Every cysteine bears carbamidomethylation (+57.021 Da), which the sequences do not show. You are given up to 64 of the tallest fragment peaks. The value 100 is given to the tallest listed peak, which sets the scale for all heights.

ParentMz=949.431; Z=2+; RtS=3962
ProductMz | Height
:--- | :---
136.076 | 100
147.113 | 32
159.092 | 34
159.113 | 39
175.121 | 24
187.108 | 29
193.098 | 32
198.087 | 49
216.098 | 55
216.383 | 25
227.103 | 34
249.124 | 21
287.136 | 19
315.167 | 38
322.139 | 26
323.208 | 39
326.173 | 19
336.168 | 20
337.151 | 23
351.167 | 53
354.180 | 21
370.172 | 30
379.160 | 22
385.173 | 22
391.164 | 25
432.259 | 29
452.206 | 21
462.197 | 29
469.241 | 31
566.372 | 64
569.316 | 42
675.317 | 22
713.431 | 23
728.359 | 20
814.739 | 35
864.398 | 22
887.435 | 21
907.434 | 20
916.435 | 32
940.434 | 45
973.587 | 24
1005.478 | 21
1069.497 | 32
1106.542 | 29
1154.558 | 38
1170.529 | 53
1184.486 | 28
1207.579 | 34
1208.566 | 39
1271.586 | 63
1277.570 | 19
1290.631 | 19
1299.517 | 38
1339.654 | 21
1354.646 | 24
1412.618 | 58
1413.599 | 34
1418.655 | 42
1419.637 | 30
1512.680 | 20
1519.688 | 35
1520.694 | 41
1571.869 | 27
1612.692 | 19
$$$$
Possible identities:
1. ASGYTFTTYW(+3.99)M(+15.99)HWVK (highly likely, 90%)
Modifications: oxidation to kynurenine on W10 and oxidation on M11 | Monoisotopic mass: 1896.8505 Da | Share of listed intensity explained: 42% | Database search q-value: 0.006 | Protein match: ScFv 6H8 protein (scFv 6H8, Q7TQM2) | Residues: 24-38 | Taxon: Mus musculus
Ion assignments: 136.08 [immonium Y]; 147.11 [y1]; 159.09 [immonium W]; 198.09 [b3-H2O]; 216.10 [b3]; 322.14 [int GYT]; 351.17 [a4]; 379.16 [b4]; 432.26 [y3]; 462.20 [b5-H2O]; 569.32 [y4]; 940.43 [parent-H2O^2+]; 1069.50 [y7]; 1106.54 [y8-CH4SO]; 1170.53 [y8]; 1207.58 [y9-CH4SO]; 1271.59 [y9]; 1354.65 [y10-CH4SO]; 1418.66 [y10]; 1519.69 [y11]; 1520.69 [y11 13C]

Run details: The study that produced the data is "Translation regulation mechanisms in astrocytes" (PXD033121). The sample is from Mus musculus. The peptides result from digestion with trypsin. Acquisition: HCD on Q Exactive HF.